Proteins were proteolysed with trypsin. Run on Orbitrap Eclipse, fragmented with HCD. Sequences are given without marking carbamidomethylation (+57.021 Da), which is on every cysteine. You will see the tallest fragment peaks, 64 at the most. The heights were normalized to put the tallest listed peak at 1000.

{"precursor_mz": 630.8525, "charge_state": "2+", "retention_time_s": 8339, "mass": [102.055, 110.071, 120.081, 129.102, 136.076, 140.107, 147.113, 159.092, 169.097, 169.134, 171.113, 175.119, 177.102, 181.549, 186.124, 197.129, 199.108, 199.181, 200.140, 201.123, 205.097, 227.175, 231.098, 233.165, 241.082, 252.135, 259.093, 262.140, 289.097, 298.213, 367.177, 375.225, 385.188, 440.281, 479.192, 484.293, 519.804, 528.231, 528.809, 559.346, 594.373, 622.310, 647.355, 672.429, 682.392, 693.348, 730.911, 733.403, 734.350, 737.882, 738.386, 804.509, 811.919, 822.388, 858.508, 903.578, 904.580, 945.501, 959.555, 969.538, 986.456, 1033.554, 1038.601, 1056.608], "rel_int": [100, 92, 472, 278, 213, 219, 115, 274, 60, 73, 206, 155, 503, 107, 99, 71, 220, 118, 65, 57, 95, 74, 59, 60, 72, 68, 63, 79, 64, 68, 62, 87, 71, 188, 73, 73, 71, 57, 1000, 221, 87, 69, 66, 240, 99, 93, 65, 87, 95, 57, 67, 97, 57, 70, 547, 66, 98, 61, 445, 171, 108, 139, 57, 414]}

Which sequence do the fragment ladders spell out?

Precursor neutral mass is 1259.690 Da (m/z 630.8525, charge state 2+).

Take water plus a proton (19.018) as the start and read the y series from the C-terminus:
y1 147.113: +128.095 = K
y2 262.140: +115.027 = D
y3 375.225: +113.085 = L/I
y ion 559.346: +184.121 = a gap that fits A + L/I (order open)
y ion 672.429: +113.083 = L/I
y ion 858.508: +186.079 = W
y ion 959.555: +101.047 = T
y ion 1056.608: +97.053 = P
Intact peptide (MH+) less the final y ion: 204.09 = a gap that fits F + G (order open)

The steps fix {204.09}PTWL{184.121}LDK, where a mass stands for residues that they leave open. L stands for leucine or isoleucine, which have the same mass.

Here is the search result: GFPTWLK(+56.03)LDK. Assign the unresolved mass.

The gap of 204.09 is GF, calculated 204.090.
The gap of 184.121 is K(+56.03), calculated 184.121.
Whole peptide: calculated 1259.691 Da, measured 1259.690.

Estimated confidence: highly likely, 90%
What each peak is:
120.081 Imm-F
129.102 y1-18
147.113 y1
159.092 Imm-W
171.113 PT-28 internal
177.102 a2
199.108 PT internal
205.097 b2
262.140 y2
298.213 LK(+56.03) internal
375.225 y3
385.188 b4-18
484.293 WLK(+56.03) internal
519.804 y8-18^2
528.809 y8^2
559.346 y4
672.429 y5
682.392 PTWLK(+56.03) internal
858.508 y6
959.555 y7
1038.601 y8-18
1056.608 y8